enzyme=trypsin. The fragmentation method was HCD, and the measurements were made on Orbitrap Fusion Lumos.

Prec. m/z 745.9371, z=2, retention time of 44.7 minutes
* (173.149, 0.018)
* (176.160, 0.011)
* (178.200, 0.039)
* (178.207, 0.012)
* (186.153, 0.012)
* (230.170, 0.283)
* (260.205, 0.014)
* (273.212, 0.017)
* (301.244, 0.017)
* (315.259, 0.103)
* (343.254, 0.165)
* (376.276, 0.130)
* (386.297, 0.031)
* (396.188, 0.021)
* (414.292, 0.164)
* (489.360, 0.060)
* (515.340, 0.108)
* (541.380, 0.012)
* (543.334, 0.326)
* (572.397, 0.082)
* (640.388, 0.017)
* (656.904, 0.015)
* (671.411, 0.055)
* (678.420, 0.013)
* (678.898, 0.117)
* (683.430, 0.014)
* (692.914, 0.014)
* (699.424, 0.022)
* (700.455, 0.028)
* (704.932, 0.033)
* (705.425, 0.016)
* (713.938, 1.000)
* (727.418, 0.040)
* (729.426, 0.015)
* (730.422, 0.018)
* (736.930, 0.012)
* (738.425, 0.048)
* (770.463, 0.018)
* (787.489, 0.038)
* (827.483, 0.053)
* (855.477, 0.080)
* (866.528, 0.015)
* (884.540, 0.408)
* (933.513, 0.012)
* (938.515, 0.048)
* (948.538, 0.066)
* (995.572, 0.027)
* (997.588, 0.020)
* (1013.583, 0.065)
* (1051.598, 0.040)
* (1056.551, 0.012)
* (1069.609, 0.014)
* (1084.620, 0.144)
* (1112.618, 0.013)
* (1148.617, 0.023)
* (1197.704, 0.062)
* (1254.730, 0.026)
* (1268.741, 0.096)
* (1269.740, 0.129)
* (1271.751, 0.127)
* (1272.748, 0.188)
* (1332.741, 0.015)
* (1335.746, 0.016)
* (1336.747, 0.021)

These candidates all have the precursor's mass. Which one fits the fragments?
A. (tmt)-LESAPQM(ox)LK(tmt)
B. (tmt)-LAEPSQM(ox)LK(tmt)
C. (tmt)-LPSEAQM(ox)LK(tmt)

Option B. Matches (b and y ions) = 6 for A, 10 for B and 6 for C.

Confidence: confident
Peak annotations:
230.170,cleaved tag
315.259,a1
343.254,b1
376.276,y1
386.297,a2
414.292,b2
489.360,y2
515.340,a3
543.334,b3
572.397,y3-64
640.388,b4
699.424,a5
700.455,y4-64
713.938,p-64^2+
727.418,b5
736.930,p-18^2+
787.489,y5-64
827.483,a6
855.477,b6
884.540,y6-64
938.515,b7-64
948.538,y6
1013.583,y7-64
1051.598,b8-64
1084.620,y8-64
1148.617,y8